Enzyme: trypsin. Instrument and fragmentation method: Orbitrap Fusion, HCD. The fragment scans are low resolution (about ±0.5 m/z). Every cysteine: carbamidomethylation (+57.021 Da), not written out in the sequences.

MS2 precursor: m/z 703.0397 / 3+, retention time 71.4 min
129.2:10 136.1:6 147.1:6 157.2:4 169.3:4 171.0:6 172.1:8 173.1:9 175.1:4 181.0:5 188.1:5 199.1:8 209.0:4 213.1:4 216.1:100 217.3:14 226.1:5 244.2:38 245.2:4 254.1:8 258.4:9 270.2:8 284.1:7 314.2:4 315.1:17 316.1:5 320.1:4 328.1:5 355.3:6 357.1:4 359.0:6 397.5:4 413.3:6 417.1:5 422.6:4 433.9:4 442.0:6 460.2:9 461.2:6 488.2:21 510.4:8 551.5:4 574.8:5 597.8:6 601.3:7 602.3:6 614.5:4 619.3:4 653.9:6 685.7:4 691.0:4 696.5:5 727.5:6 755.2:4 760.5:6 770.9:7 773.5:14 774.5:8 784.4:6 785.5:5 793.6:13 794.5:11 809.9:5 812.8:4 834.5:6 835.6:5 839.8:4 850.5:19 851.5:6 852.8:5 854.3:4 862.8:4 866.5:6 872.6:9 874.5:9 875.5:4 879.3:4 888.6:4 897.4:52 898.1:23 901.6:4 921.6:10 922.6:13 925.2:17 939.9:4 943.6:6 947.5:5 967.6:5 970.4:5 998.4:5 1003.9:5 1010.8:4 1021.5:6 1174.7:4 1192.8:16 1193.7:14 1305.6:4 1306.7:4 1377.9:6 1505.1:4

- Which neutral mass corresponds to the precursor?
  2106.097 Da, i.e. (m/z − 1.00728) × 3.

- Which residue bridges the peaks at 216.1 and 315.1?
  The interval measures 99.0 and matches valine (V), residue mass 99.1.

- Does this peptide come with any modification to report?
  The answer is no.

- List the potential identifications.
  1. TNVPGVYAIGDVAGPPMLAHK, probability 99%

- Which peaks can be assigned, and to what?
  y1-H2O (129.2), immonium Y (136.1), y1 (147.1), b2-NH3 (199.1), b2 (216.1), b3 (315.1), y3 (355.3), y6 (696.5), b8-H2O (784.4), y7 (793.6), y8 (850.5), y8 iso1 (851.5), y18 2+ (897.4), y9 (921.6), y12 (1192.8), y12 iso1 (1193.7), y13 (1305.6), y13 iso1 (1306.7)

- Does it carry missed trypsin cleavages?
  Zero missed sites.

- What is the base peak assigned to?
  The signal at m/z 216.1 corresponds to b2, namely the first 2 residues (TN), charge 1+.

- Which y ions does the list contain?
  y1, y3, y6, y7, y8, y9, y12, y13 and y18.

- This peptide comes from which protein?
  Dihydrolipoyl dehydrogenase (pdhD, Q8KTE6), residues 315 to 335 (not unique: other genes encoding it, 2).